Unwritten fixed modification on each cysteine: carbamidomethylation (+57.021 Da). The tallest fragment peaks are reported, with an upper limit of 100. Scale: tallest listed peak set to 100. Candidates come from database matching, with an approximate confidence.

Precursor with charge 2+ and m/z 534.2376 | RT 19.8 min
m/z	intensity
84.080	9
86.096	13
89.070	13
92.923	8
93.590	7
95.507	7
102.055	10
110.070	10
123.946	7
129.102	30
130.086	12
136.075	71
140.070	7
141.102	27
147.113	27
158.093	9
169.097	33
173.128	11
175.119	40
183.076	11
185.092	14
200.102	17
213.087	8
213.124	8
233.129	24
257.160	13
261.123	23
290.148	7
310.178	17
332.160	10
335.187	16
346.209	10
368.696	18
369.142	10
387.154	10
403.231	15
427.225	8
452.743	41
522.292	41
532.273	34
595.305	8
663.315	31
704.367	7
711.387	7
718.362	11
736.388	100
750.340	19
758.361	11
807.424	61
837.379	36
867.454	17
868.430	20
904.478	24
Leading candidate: ETSSMELDR
Match confidence: confident, 99%
Modifications: none; Theoretical neutral mass: 1066.4601 Da; Cleavages seen: 7 of 8; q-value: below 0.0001; From protein: Elongation of fatty acids protein (TGME49_205350, A0A125YTU8); Taxon: Toxoplasma gondii; Stretches of unproven order: E1-T2
Ion assignments: [(175.119, "y_1 +R"), (290.148, "y_2 +D"), (403.231, "y_3 +L"), (532.273, "y_4 +E"), (663.315, "y_5 +M"), (332.160, "y_5^2+"), (750.340, "y_6 +S"), (837.379, "y_7 +S"), (158.093, "y_1-17"), (213.087, "b_2-18"), (387.154, "b_4-18"), (102.055, "a_1"), (86.096, "imm(L/I)")]

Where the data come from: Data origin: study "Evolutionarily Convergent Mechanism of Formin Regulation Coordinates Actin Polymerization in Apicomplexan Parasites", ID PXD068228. The sample was prepared from Toxoplasma gondii ME49. The sample: strain: ME49; extract: in-gel tryptic digest. Protein digestion was performed with trypsin. Data were collected on Orbitrap Eclipse.